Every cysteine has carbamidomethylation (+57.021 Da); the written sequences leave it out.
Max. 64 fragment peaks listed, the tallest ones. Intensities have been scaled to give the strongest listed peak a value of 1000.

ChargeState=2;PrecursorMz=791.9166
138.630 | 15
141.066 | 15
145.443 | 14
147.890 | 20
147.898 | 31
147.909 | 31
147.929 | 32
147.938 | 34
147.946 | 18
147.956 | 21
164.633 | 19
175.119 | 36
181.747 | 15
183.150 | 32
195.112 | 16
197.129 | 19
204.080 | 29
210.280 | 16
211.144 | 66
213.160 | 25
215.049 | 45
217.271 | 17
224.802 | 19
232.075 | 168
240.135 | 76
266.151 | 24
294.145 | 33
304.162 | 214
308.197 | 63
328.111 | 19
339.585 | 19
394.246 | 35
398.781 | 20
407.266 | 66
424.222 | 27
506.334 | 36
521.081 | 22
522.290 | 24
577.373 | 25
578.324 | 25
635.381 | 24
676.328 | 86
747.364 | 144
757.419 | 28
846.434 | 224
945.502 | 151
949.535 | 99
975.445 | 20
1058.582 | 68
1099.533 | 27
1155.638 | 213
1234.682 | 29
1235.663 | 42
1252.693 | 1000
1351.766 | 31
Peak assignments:
y1 175.119
y2 304.162
y6 676.328
y7 747.364
y8 846.434
y9 945.502
y10 1058.582
y11 1155.638
y11++ 578.324
y12 1252.693
y13 1351.766
b2 232.075
y12-H2O 1234.682
y12-NH3 1235.663
a2 204.080
int(PL-CO) 183.150
int(PP) 195.112
int(VP) 197.129
int(PL) 211.144
int(LV) 213.160
int(PPL) 308.197
int(VPPL) 407.266
int(PPLVV) 506.334
int(PPLVVA) 577.373
Putative IDs:
1. ACVPPLVVASGIDER (prob. 99%)
Mass error: +0.1 ppm; Share of listed intensity explained: 77%; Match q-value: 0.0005; Protein: Ubiquitin-like modifier-activating enzyme 5 (uba-5, P91430); Residues: 238-252; Protein's organism: Caenorhabditis elegans; Neutral mass: 1581.819 Da

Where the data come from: Sample species: Caenorhabditis elegans. Recorded for this sample: strain: syp-4::ha(ie29); gfp::cosa-1(meIs8); genotype: HA-tagged SYP-4, GFP-tagged COSA-1; material: meiotic nuclei from germline; time: young adult (48 hours after L1); medium: peptone-enriched nematode growth medium with E. coli OP50; treatment: bait: anti-HA antibody (SYP-4::HA); extract: anti-HA immunoprecipitation, in-gel digestion. Proteolysis was carried out with chymotrypsin.